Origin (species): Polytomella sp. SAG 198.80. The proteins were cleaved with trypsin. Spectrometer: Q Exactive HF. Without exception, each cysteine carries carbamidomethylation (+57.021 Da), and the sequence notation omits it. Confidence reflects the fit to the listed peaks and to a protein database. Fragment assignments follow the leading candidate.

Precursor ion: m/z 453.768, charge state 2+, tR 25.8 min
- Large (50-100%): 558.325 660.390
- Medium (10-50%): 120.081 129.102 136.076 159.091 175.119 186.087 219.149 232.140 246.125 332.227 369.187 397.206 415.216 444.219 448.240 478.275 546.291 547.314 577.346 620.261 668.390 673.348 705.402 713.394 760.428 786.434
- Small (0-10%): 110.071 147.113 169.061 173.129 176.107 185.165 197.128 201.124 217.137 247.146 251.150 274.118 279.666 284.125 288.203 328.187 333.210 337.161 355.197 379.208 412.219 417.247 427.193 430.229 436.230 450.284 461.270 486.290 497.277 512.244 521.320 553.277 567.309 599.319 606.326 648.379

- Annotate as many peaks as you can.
  660.39  y6
120.08  immonium F
219.15  a2
760.43  b7
448.24  y4
547.31  y5
332.23  a3
129.10  y1-H2O
415.22  internal LVDS
333.21  y3
147.11  y1
328.19  internal LVD
430.23  y4-H2O
247.15  b2

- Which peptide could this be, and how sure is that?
  FVLVDSVK
Confidence in the match: 98%
Probably co-isolated: HIGAVVAGLVPDGR, charge 3, m/z 454.26; its peaks: y1 175.12, y2 232.14, b2 251.15, b4 379.21, y4 444.22, b5 478.28, b6 577.35, b7 648.38, b8 705.40, y7 713.39